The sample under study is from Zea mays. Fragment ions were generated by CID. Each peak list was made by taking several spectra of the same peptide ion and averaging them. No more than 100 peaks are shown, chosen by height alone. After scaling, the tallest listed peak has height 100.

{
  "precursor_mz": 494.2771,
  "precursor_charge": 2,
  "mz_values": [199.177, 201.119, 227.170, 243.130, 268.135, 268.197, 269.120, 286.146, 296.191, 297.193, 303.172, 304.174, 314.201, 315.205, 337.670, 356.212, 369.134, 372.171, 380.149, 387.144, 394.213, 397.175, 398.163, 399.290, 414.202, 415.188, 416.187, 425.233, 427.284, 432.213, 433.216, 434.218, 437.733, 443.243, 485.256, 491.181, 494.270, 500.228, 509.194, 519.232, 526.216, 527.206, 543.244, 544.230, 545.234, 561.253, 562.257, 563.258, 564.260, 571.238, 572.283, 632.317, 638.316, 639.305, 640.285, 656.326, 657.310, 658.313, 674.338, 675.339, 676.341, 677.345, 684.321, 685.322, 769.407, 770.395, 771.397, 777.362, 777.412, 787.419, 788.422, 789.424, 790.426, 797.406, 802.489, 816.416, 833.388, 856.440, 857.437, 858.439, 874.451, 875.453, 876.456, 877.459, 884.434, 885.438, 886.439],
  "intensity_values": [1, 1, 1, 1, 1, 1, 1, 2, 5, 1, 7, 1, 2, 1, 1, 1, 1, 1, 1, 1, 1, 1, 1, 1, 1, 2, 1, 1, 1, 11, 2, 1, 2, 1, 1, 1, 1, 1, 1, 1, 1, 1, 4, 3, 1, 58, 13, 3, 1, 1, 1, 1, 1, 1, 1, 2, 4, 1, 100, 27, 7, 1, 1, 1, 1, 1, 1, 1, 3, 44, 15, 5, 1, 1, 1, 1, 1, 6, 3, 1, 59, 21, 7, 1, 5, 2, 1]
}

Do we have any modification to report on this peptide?
Modifications to report: none.

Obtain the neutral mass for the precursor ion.
The neutral mass is 986.540 Da, from (m/z − 1.00728) × 2.

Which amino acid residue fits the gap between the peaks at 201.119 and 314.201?
Difference 113.082, in line with leucine or isoleucine (L/I) (residue mass 113.084).

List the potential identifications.
LSIIEEQR
Confidence: 0.99
Also possible: none

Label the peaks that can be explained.
int. II-CO 199.177 | b2 201.119 | int. II 227.170 | int. IE 243.130 | y2-NH3 286.146 | b3-H2O 296.191 | b3-H2O iso1 297.193 | y2 303.172 | y2 iso1 304.174 | b3 314.201 | b3 iso1 315.205 | y5++ 337.670 | int. IIE 356.212 | int. EEQ-H2O 369.134 | int. IEE 372.171 | int. EEQ 387.144 | y6++ 394.213 | a4 399.290 | y3-H2O 414.202 | y3-NH3 415.188 | y3-NH3 iso1 416.187 | b4 427.284 | y3 432.213 | y3 iso1 433.216 | y3 iso2 434.218 | y7++ 437.733 | int. SIIE 443.243 | p-H2O++ 485.256 | p++ 494.270 | int. IEEQ 500.228 | y4-H2O 543.244 | y4-NH3 544.230 | y4-NH3 iso1 545.234 | y4 561.253 | y4 iso1 562.257 | y4 iso2 563.258 | y4 iso3 564.260 | y5-H2O 656.326 | y5-NH3 657.310 | y5-NH3 iso1 658.313 | y5 674.338 | y5 iso1 675.339 | y5 iso2 676.341 | y5 iso3 677.345 | y6-H2O 769.407 | y6-NH3 770.395 | y6-NH3 iso1 771.397 | y6 787.419 | y6 iso1 788.422 | y6 iso2 789.424 | y6 iso3 790.426 | y7-H2O 856.440 | y7-H2O iso1 857.437 | y7-H2O iso2 858.439 | y7 874.451 | y7 iso1 875.453 | y7 iso2 876.456 | y7 iso3 877.459

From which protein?
Small ribosomal subunit protein eS4 (RPS4, O22424), residues 246 to 253.

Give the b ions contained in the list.
b2, b3 and b4.

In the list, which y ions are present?
y2, y3, y4, y5, y6 and y7.